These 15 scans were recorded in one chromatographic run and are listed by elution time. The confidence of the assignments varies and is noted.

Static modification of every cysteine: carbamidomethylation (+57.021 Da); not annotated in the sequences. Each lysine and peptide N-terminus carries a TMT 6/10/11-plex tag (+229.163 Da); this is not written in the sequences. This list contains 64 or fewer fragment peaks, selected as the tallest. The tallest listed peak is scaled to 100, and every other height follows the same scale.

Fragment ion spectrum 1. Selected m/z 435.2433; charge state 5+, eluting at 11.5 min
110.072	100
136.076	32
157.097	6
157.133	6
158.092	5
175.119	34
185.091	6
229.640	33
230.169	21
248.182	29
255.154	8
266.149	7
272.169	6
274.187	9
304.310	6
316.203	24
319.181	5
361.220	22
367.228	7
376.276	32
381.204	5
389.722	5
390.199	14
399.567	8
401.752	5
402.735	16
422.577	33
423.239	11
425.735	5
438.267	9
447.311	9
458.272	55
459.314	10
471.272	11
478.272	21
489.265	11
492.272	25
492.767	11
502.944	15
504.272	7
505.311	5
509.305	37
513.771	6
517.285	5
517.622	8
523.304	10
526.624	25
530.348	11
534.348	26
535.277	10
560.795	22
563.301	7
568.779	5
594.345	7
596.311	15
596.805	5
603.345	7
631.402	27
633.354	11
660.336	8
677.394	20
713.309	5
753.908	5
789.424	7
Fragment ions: no assignments
Peptide matches: no reliable match

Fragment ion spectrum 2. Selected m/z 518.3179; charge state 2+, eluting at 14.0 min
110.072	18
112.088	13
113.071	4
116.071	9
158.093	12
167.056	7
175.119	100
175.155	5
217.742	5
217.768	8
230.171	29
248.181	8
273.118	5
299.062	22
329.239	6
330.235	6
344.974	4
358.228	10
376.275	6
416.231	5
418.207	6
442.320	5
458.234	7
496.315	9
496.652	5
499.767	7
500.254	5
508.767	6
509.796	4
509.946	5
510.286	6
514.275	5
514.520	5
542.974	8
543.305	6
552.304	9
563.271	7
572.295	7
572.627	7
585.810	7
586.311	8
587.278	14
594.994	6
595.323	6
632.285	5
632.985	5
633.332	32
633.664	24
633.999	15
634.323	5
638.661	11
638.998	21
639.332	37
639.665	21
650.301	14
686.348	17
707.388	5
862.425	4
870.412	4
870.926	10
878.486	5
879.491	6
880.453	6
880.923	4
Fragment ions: no assignments
Peptide matches: no confident match

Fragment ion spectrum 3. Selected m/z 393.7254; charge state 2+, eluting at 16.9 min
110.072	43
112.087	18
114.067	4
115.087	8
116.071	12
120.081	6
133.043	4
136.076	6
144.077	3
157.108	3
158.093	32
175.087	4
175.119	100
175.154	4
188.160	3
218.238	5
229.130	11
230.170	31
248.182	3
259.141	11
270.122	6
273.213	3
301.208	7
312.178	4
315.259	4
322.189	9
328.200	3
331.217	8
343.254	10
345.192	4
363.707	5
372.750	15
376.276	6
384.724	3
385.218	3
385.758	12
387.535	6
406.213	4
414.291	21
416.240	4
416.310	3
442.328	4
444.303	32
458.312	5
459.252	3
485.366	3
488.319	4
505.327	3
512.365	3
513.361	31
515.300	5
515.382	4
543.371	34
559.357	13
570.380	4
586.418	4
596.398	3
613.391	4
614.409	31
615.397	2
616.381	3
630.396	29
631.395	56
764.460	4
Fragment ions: no assignments
Peptide matches: unassigned

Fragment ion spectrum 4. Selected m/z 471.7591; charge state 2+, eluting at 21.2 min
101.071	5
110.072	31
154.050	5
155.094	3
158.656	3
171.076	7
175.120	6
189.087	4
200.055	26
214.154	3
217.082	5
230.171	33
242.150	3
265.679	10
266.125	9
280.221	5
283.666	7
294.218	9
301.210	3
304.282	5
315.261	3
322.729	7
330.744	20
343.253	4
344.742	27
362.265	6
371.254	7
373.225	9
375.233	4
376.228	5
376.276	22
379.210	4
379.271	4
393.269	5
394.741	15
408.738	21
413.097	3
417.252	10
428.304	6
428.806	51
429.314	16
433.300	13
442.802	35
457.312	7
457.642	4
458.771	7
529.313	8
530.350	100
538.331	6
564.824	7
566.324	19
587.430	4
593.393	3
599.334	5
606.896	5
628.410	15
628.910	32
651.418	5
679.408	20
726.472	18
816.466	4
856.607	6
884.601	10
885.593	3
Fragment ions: no assignments
Peptide matches: not identified

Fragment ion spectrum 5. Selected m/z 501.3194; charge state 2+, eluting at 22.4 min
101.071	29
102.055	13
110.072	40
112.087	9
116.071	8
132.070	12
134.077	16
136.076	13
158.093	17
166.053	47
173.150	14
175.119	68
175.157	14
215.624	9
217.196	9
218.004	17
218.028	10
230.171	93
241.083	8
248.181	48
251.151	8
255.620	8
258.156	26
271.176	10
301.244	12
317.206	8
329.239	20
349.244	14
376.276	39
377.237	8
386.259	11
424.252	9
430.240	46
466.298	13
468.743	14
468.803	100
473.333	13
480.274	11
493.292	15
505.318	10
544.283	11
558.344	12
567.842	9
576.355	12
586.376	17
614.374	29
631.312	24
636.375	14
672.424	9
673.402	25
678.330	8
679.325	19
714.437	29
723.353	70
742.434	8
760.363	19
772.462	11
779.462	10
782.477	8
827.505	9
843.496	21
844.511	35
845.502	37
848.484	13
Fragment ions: y1 (175.119), y6 (673.402), b1 (329.239), b4 (586.376), b5 (714.437), y1-NH3 (158.093), y2-NH3 (271.176), a1 (301.244), immonium Q (101.071), immonium R-NH3 (112.087), intact tag (230.171)
Peptide matches:
  VVSAQIR (prob. 55%)
Probable second peptide in the scan: GVDLQESNPASR (3+), giving b2 (386.259), y4 (430.240), y5 (544.283), b4 (614.374), y6 (631.312), b5 (742.434), y7 (760.363)

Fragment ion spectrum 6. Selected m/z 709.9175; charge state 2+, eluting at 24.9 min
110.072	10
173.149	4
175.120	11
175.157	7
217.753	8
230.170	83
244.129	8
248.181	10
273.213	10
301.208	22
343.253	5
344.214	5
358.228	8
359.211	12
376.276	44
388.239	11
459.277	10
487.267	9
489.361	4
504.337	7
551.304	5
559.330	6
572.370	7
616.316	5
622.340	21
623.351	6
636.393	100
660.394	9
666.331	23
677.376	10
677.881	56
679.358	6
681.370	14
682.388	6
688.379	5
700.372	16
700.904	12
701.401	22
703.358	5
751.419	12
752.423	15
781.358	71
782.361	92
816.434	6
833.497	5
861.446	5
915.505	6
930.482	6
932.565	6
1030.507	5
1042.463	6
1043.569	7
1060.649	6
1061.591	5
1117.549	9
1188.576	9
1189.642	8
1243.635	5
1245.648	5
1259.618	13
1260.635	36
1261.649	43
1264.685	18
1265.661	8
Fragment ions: y1 (376.276), y2 (489.361), y5 (833.497), y6 (932.565), b1 (359.211), b2 (487.267), b4 (700.372), b6 (930.482), b7 (1043.569), a2 (459.277), parent-H2O++ (700.904), parent-NH3++ (701.401), intact tag (230.170)
Peptide matches:
  EQVNTELK (prob. 75%)
  EQESLVQK (prob. 10%)
More than one peptide fits the precursor and some of the fragments.

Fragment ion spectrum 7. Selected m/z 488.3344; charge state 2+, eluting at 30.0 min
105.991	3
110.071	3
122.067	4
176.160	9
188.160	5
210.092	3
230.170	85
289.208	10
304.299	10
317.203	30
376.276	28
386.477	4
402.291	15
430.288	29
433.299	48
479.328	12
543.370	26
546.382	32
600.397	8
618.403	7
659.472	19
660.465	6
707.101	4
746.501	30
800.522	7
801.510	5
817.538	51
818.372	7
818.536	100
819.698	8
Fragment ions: no assignments
Peptide matches: no reliable match

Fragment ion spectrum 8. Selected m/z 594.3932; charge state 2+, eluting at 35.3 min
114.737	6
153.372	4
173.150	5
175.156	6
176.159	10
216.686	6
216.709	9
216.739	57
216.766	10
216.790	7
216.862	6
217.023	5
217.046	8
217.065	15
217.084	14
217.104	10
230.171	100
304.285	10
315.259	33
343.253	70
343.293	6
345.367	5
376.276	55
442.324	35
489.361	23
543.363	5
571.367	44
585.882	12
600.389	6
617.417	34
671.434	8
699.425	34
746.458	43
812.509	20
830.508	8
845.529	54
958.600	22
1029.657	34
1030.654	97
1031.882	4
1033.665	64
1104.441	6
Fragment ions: no assignments
Peptide matches: not identified

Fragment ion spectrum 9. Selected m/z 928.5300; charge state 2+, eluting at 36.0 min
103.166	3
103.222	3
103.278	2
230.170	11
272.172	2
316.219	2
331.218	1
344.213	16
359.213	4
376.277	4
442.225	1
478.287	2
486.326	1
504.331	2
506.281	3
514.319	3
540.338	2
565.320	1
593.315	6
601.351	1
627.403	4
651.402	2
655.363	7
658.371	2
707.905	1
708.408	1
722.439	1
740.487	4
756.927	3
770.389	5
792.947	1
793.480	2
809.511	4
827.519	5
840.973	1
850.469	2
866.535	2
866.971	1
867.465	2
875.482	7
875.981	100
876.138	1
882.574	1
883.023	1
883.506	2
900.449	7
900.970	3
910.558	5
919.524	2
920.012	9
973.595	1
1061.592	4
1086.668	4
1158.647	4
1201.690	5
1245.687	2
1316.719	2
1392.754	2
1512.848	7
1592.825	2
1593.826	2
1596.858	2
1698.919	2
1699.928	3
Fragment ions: no assignments
Peptide matches: unidentified

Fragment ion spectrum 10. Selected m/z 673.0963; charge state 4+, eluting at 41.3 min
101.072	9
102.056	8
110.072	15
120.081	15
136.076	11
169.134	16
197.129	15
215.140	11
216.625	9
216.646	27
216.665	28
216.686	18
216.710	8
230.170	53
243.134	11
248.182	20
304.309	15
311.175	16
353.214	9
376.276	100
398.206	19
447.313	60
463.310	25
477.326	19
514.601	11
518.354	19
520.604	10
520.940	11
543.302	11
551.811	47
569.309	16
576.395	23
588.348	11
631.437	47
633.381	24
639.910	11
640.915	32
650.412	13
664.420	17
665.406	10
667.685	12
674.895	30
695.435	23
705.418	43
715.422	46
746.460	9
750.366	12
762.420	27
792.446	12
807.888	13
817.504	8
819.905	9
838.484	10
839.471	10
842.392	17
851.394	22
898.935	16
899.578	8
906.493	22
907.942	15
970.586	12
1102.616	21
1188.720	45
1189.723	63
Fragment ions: no assignments
Peptide matches: no reliable match

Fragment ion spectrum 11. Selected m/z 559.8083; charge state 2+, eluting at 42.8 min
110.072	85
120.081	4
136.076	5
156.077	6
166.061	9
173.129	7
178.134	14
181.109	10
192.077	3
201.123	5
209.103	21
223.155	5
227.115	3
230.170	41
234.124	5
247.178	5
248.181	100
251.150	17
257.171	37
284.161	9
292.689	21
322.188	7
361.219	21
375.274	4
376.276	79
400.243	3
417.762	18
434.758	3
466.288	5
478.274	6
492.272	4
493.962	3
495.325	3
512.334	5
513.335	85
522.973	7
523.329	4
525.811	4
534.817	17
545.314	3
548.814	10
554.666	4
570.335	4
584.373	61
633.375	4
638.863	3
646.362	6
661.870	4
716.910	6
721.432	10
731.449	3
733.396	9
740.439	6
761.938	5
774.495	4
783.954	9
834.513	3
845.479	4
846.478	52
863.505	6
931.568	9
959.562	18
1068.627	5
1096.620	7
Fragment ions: no assignments
Peptide matches: no peptide assigned

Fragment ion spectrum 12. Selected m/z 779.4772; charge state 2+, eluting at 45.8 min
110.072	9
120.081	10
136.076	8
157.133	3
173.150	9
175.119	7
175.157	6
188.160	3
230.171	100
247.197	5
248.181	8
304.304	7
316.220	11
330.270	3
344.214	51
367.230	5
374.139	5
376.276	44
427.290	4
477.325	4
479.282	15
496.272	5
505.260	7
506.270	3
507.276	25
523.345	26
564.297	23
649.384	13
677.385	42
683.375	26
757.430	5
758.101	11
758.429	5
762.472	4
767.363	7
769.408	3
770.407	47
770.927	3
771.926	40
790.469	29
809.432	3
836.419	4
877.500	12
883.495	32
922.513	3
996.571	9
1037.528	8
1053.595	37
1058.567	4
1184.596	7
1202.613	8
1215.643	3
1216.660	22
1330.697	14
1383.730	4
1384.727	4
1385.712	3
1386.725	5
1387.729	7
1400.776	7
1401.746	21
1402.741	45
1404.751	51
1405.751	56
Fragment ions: y1 (376.276), y2 (523.345), b1 (367.230), b2 (496.272), b5 (809.432), b6 (922.513), immonium H (110.072), immonium F (120.081), intact tag (230.171)
Peptide matches:
  HELAEIIFK (prob. 70%)
Probable second peptide in the scan: NYGLLSCFK (2+), giving b2 (507.276), b3 (564.297), b4 (677.385), y3 (683.375), y4 (770.407), b5 (790.469), b6 (877.500), y5 (883.495), y6 (996.571), b7 (1037.528), y7 (1053.595), b8 (1184.596), y8 (1216.660)

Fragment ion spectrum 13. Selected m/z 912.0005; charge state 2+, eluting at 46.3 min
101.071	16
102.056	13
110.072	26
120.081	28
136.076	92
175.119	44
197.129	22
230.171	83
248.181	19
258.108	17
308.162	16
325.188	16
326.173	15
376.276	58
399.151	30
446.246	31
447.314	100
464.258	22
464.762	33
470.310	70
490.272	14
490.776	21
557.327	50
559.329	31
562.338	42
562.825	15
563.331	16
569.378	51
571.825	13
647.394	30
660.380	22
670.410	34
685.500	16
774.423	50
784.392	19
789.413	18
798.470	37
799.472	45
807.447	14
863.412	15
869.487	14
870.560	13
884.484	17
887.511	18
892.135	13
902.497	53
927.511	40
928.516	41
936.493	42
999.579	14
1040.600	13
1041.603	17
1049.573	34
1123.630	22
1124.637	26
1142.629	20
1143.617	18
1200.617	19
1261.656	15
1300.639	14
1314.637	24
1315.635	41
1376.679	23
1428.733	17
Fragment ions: no assignments
Peptide matches: unknown

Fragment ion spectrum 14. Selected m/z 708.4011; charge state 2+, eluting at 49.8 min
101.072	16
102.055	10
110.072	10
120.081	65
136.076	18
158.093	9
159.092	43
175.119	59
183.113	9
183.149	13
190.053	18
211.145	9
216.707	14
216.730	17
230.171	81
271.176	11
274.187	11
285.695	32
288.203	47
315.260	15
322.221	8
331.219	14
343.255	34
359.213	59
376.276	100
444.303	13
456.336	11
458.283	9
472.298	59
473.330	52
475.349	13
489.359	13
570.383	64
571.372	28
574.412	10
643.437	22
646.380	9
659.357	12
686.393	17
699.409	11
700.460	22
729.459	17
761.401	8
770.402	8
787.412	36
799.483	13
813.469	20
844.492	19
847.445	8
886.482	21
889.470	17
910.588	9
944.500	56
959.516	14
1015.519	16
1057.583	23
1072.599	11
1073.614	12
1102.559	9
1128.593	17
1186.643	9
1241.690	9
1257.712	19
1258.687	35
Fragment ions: y1 (175.119), y2 (288.203), y6 (847.445), y7 (944.500), y8 (1057.583), b1 (359.213), b2 (472.298), b5 (813.469), b7 (1128.593), y1-NH3 (158.093), y2-NH3 (271.176), a1 (331.219), a2 (444.303), immonium E (102.055), immonium F (120.081), immonium W (159.092), intact tag (230.171)
Peptide matches:
  ELPPFWELR (prob. 85%)

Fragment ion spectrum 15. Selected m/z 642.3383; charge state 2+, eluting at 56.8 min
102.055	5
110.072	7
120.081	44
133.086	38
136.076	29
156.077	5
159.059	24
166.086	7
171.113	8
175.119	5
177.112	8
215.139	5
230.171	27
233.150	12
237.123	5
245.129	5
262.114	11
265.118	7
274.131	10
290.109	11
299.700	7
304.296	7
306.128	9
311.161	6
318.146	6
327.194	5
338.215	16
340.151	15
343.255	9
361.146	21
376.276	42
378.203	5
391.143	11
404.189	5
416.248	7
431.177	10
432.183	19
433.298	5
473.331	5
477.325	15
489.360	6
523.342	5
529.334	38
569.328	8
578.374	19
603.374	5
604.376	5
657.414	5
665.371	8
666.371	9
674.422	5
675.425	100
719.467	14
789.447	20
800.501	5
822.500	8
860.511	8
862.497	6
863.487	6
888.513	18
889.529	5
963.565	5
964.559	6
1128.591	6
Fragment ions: no assignments
Peptide matches: unassigned

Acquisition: Species of origin: Rattus norvegicus. The study asks how gonadotropin-releasing hormone (GnRH) stimulation changes protein abundance and protein phosphorylation in the rat adenohypophysis, in relation to FSH synthesis and secretion. Male rats received a GnRH analog (gonadorelin) or served as negative controls, three pooled replicates per group. Samples were TMT-labelled, combined, fractionated by high-pH HPLC and analysed for the proteome and an IMAC-enriched phosphoproteome. Enzyme: trypsin. Precursors were fragmented using HCD; instrument: Q Exactive HF.